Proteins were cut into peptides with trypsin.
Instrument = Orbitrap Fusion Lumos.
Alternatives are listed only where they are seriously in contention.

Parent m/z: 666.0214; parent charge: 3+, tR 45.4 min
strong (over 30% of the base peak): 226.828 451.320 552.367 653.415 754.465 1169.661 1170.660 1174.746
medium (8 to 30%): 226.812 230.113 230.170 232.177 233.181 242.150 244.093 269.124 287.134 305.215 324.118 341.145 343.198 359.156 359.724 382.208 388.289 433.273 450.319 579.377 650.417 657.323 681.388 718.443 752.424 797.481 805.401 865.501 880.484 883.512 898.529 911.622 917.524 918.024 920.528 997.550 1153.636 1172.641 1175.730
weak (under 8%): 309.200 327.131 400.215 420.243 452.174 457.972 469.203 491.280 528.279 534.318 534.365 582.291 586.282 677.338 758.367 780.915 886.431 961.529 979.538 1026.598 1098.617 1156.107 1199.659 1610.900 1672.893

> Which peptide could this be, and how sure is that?
  NATLQETQINETTTK(+304.21)	confident, 99%

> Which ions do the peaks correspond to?
b3-H2O+ (269.124), b3+ (287.134), tag ion (305.215), QET-H2O internal (341.145), TLQ internal (343.198), QET internal (359.156), b4-H2O+ (382.208), b4+ (400.215), y1+ (451.320), b5+ (528.279), y2-H2O+ (534.365), y2+ (552.367), y3+ (653.415), b6+ (657.323), y4+ (754.465), b7+ (758.367), y5-H2O+ (865.501), y5+ (883.512), b8+ (886.431), y6-H2O+ (979.538), y6+ (997.550)

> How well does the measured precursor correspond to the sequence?
Computed m/z 666.0221, giving -1.1 ppm error.

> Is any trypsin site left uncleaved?
No, none.

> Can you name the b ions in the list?
b3, b4, b5, b6, b7 and b8.

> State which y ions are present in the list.
y1, y2, y3, y4, y5 and y6.